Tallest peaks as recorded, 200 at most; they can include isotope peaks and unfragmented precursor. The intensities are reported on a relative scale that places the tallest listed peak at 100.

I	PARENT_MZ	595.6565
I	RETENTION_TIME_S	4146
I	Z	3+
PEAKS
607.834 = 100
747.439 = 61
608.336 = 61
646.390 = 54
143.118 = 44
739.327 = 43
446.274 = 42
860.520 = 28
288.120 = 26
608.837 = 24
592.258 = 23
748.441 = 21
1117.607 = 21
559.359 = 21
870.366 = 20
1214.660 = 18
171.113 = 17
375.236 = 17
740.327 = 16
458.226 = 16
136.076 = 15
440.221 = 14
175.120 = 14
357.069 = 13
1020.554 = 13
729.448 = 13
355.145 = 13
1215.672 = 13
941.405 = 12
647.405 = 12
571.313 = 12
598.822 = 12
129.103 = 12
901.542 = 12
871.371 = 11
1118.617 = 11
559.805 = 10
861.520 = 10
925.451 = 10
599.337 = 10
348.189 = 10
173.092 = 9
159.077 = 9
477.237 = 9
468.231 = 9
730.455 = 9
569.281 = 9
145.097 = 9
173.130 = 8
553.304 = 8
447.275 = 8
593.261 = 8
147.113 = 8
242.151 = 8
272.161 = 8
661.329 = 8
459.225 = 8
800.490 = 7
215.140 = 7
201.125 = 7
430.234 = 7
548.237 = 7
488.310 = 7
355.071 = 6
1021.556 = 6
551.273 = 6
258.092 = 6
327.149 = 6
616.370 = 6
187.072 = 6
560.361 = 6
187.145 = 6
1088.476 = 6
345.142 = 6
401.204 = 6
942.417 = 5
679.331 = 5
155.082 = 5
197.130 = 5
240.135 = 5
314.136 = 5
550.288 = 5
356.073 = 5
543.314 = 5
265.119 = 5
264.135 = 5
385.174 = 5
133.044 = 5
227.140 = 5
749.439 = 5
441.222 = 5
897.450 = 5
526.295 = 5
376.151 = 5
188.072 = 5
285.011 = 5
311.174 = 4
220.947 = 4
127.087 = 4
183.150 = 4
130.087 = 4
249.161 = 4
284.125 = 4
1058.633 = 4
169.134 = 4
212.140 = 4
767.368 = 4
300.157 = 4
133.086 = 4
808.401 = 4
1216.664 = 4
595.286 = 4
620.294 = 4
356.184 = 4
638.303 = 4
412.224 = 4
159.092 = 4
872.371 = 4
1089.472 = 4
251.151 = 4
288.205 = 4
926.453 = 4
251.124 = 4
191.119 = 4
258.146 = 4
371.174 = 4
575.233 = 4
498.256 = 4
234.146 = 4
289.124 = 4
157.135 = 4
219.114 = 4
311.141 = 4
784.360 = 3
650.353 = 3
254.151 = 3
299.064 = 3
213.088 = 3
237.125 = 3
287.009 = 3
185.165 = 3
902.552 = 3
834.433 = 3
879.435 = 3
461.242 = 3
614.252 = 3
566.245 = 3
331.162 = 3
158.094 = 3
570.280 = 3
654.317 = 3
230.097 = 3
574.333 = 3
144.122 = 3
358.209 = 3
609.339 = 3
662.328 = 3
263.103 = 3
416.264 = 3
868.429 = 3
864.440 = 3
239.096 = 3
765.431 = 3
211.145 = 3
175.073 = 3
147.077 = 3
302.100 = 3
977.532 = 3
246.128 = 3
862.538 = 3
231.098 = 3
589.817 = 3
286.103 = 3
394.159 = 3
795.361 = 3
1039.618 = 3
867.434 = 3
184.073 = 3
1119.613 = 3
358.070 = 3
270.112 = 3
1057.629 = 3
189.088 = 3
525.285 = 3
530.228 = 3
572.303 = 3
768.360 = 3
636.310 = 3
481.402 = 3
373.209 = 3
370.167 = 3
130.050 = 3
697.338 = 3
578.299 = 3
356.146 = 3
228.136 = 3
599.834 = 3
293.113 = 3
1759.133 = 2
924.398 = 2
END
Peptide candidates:
* GITGEIPPC[Carbamidomethyl]ITSLASLR (confidence 0.99)
Precursor error: -1.4 ppm | Order taken from the database: G1-I2, G4-E5
Peak annotations:
175.120	y1 +R
288.205	y2 +L
375.236	y3 +S
446.274	y4 +A
559.359	y5 +L
646.390	y6 +S
747.439	y7 +T
860.520	y8 +I
1020.554	y9 +C[Carbamidomethyl]
1117.607	y10 +P
1214.660	y11 +P
607.834	y11^2
171.113	b2 +GI
272.161	b3 +T
458.226	b5 +GE
571.313	b6 +I
925.451	b9 +PPC[Carbamidomethyl]
158.094	y1-NH3
358.209	y3-NH3
254.151	b3-H2O
311.174	b4-H2O
553.304	b6-H2O
650.353	b7-H2O
143.118	a2
430.234	a5
543.314	a6
897.450	a9
159.077	internal TG
173.130	internal SL-CO
183.150	internal IP-CO
187.072	internal GE
187.145	internal IT-CO
189.088	internal TS
197.130	internal IT-H2O
201.125	internal SL
211.145	internal IP
215.140	internal IT
230.097	internal PC[Carbamidomethyl]-CO
258.092	internal PC[Carbamidomethyl]
288.120	internal TGE
300.157	internal GEI
355.145	internal PPC[Carbamidomethyl]
371.174	internal PC[Carbamidomethyl]I
373.209	internal TSLA
401.204	internal ITGE
468.231	internal IPPC[Carbamidomethyl]
569.281	internal PPC[Carbamidomethyl]IT
133.044	imm. C(cam)
144.122	a2 iso1
289.124	internal TGE iso1
356.146	internal PPC[Carbamidomethyl] iso1
447.275	y4 iso1
459.225	b5 iso1
560.361	y5 iso1
570.280	internal PPC[Carbamidomethyl]IT iso1
608.336	y11^2 iso1
608.837	y11^2 iso2
609.339	y11^2 iso3
748.441	y7 iso1
749.439	y7 iso2
861.520	y8 iso1
926.453	b9 iso1
1021.556	y9 iso1
1118.617	y10 iso1
1119.613	y10 iso2
1215.672	y11 iso1
Likely co-fragmented peptide: SSEYFIGVTAIQIVEK [z=3] - y1 147.113, b2 175.073, y4 488.310, b5 614.252, y5 616.370, y7 800.490, y8 901.542, y10 1057.629

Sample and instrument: The sample: organism: Arabidopsis thaliana; strain: Columbia; material: submerged culture medium; genotype: wild type; medium: B5 liquid medium with 1% sucrose; extract: Lys-C/trypsin digest. The protein sample was treated with trypsin for digestion. Spectra from Q Exactive, fragmentation method HCD.